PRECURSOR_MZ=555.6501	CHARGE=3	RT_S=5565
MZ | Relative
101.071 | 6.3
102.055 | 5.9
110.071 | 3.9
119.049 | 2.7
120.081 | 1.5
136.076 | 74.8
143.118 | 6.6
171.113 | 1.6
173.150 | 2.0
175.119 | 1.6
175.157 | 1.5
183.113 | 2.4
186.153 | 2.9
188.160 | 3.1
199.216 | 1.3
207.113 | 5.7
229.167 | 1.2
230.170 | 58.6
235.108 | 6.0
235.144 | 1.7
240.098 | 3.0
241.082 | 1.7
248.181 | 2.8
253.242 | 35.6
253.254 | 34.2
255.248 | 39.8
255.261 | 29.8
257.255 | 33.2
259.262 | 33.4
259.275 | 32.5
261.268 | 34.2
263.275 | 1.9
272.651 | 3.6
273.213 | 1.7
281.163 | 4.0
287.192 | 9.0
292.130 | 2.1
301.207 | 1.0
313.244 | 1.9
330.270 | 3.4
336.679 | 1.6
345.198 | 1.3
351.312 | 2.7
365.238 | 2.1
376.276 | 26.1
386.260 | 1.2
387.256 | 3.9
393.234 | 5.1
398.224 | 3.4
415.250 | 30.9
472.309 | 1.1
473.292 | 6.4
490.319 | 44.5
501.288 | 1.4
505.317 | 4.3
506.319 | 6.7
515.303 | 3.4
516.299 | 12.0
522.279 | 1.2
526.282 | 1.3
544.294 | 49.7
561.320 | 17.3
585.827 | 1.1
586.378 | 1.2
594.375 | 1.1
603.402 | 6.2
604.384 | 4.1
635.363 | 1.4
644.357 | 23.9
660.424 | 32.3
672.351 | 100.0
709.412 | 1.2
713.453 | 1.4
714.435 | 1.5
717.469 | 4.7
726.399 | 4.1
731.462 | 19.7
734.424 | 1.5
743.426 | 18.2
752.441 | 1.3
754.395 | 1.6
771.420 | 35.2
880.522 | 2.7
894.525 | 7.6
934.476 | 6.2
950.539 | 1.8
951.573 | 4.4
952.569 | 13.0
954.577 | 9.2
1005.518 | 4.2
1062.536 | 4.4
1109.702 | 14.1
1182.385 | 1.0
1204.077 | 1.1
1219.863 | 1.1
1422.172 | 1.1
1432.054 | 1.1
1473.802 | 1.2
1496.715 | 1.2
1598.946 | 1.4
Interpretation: (tmt)-GQEQVYAGLNK(tmt)
Confidence in the match: 99%
Next best: -
Elemental formula: C68[13C]8H123N17[15N]2O22; Share of listed intensity explained: 58%; Cleavages seen: 10 of 10; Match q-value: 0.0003; Protein's organism: Mytilus galloprovincialis; Residues whose order the peaks leave open: none
Explained peaks: 101.07 imm. Q, 102.06 imm. E, 136.08 imm. Y, 143.12 GL-CO internal, 171.11 GL internal, 207.11 YA-CO internal, 230.17 whole tag, 235.11 YA internal, 287.19 b1, 292.13 YAG internal, 376.28 y1, 387.26 a2, 398.22 b2-NH3, 415.25 b2, 472.31 y2-H2O, 473.29 y2-NH3, 490.32 y2, 516.30 a3, 526.28 b3-H2O, 544.29 b3, 586.38 y3-NH3, 603.40 y3, 644.36 a4, 660.42 y4, 672.35 b4, 714.44 y5-NH3, 731.46 y5, 743.43 a5, 754.40 b5-NH3, 771.42 b5, 894.53 y6, 934.48 b6, 1005.52 b7, 1062.54 b8

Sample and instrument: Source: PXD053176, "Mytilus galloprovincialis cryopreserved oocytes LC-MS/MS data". Sample origin: Mytilus galloprovincialis. The sample: material: oocytes; multiplexed conditions: seawater control, DMSO 1.5 M, ethylene glycol 1.5 M, each cryoprotectant with flash freezing or monitored slow freezing; fraction: 4. The enzyme used for digestion was trypsin. Instrument for these spectra: LTQ Orbitrap Elite.